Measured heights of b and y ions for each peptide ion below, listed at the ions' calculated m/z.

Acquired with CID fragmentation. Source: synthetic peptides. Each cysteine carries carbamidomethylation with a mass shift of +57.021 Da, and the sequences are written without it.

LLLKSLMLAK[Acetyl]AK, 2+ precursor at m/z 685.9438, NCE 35
218.150 ... 20 y2 / 227.175 ... 90 b2 / 340.259 ... 70 b3 / 388.255 ... 100 y3 / 408.754 ... 10 y7(2+)
459.293 ... 150 y4 / 468.354 ... 40 b4 / 516.318 ... 240 y9(2+) / 555.386 ... 130 b5 / 572.377 ... 490 y5
572.860 ... 120 y10(2+) / 577.372 ... 30 b10(2+) / 612.891 ... 20 b11(2+) / 629.402 ... 90 y11(2+) / 668.471 ... 290 b6
703.417 ... 250 y6 / 799.511 ... 80 b7 / 816.501 ... 250 y7 / 903.533 ... 1000 y8 / 912.595 ... 100 b8
983.632 ... 100 b9 / 1031.628 ... 280 y9 / 1144.712 ... 130 y10 / 1153.738 ... 90 b10 / 1224.775 ... 100 b11

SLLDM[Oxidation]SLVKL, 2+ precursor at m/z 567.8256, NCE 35
201.123 ... 120 b2 / 260.197 ... 550 y2 / 314.207 ... 60 b3 / 359.265 ... 120 y3 / 411.225 ... 10 y7(2+)
429.234 ... 40 b4 / 467.768 ... 470 y8(2+) / 472.349 ... 30 y4 / 502.278 ... 620 b9(2+) / 524.310 ... 30 y9(2+)
559.381 ... 80 y5 / 576.270 ... 30 b5 / 663.302 ... 30 b6 / 706.417 ... 80 y6 / 776.386 ... 110 b7
821.444 ... 300 y7 / 875.454 ... 1000 b8 / 934.528 ... 460 y8 / 1003.549 ... 150 b9

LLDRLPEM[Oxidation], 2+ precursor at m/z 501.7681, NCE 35
166.053 ... 110 y1 / 227.175 ... 250 b2 / 249.655 ... 10 b4(2+) / 295.096 ... 30 y2 / 342.202 ... 50 b3
354.724 ... 10 b6(2+) / 392.149 ... 740 y3 / 419.245 ... 20 b7(2+) / 445.226 ... 90 y7(2+) / 505.233 ... 20 y4
611.388 ... 880 b5 / 661.334 ... 80 y5 / 708.440 ... 60 b6 / 776.361 ... 1000 y6 / 837.483 ... 360 b7
889.445 ... 80 y7

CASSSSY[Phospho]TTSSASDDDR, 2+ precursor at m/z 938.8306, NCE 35
290.146 ... 120 y2 / 319.107 ... 130 b3 / 405.173 ... 130 y3 / 406.139 ... 70 b4 / 520.200 ... 160 y4
607.232 ... 690 y5 / 649.233 ... 10 y11(2+) / 678.269 ... 430 y6 / 692.749 ... 10 y12(2+) / 765.301 ... 920 y7
823.233 ... 230 b7 / 852.333 ... 950 y8 / 858.815 ... 40 y16(2+) / 924.281 ... 120 b8 / 953.381 ... 450 y9
1025.328 ... 40 b9 / 1054.428 ... 1000 y10 / 1112.360 ... 170 b10 / 1199.392 ... 130 b11 / 1270.429 ... 160 b12
1297.458 ... 280 y11 / 1357.461 ... 100 b13 / 1384.490 ... 590 y12 / 1471.522 ... 400 y13 / 1472.488 ... 150 b14
1558.554 ... 290 y14 / 1587.515 ... 90 b15 / 1645.586 ... 80 y15 / 1702.542 ... 20 b16

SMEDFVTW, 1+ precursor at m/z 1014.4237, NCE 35
306.145 ... 20 y2 / 348.122 ... 40 b3 / 405.213 ... 20 y3 / 463.149 ... 160 b4 / 552.282 ... 30 y4
610.218 ... 220 b5 / 667.309 ... 20 y5 / 709.286 ... 1000 b6 / 796.351 ... 40 y6 / 810.334 ... 910 b7

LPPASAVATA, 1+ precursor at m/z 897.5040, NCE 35
379.234 ... 30 b4 / 432.245 ... 20 y5 / 466.266 ... 40 b5 / 519.277 ... 120 y6 / 537.303 ... 170 b6
636.372 ... 980 b7 / 687.367 ... 180 y8 / 707.409 ... 1000 b8 / 784.420 ... 140 y9 / 808.456 ... 580 b9